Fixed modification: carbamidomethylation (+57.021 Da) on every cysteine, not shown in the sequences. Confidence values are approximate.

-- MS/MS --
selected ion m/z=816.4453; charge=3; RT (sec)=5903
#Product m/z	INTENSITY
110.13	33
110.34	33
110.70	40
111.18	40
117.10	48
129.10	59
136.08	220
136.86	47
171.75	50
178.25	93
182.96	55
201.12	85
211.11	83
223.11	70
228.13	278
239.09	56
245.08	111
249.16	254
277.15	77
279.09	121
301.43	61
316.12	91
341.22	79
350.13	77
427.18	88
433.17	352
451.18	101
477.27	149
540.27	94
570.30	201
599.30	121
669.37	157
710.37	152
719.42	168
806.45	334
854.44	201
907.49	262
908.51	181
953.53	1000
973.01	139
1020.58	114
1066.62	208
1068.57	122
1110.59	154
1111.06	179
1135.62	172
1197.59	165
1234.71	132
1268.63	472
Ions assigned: y(10) (1066.62), b(5) (570.30), b(6) (669.37), b(8) (854.44), b(9) (953.53), b(9)^2 (477.27), b(11) (1197.59), b(11)^2 (599.30), b(12) (1268.63), y(1)-18 (129.10), internal DEA (316.12), internal PEEA (427.18), internal PEEAL (540.27), imm. Y (136.08)
Rank 1: AYHVVVQGVDEAILPEEALVAPK [highly likely, 90%]
PTMs: none | Elemental formula: C112H179N27O34 | Precursor mass error: +1.3 ppm | Matched intensity: 43% | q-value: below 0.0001 | Order not shown by the fragments: A1-V5, Q7-G8, D10-E11, L14-K23

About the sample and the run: Species of origin: Staphylococcus aureus. Digestion protease: trypsin. The measurements were made on Orbitrap Fusion Lumos.